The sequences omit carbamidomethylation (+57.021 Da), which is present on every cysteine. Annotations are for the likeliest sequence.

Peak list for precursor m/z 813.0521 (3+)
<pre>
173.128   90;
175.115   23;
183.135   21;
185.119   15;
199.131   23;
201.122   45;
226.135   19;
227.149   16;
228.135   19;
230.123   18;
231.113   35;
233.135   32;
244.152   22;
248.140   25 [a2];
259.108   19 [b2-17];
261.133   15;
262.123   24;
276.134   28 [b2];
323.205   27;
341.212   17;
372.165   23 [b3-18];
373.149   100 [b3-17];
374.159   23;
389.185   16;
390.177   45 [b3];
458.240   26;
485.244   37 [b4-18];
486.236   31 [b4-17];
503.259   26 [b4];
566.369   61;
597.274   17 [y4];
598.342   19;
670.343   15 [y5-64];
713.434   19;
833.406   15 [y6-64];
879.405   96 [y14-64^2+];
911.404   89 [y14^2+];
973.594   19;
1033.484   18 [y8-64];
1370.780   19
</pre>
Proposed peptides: {"QFNLIPPICEQAEYHM(+15.99)FQR": 0.90}
Theoretical neutral mass: 2436.1355 Da
Mass error: -0.4 ppm
Backbone bonds with an ion: 5 of 18
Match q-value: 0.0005
Source protein: Voltage-gated potassium channel subunit beta-2 (Kcnab2, P62482)
Protein's organism: Mus musculus
Precursor neutral mass: 2436.134 Da

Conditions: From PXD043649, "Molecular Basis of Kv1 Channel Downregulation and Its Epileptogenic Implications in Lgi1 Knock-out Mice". Organism: Mus musculus. Conditions of this sample: extract: anti-Kv1.2 immunoprecipitate (CHAPS-solubilised). The proteins underwent trypsin digestion. Acquired on Q Exactive.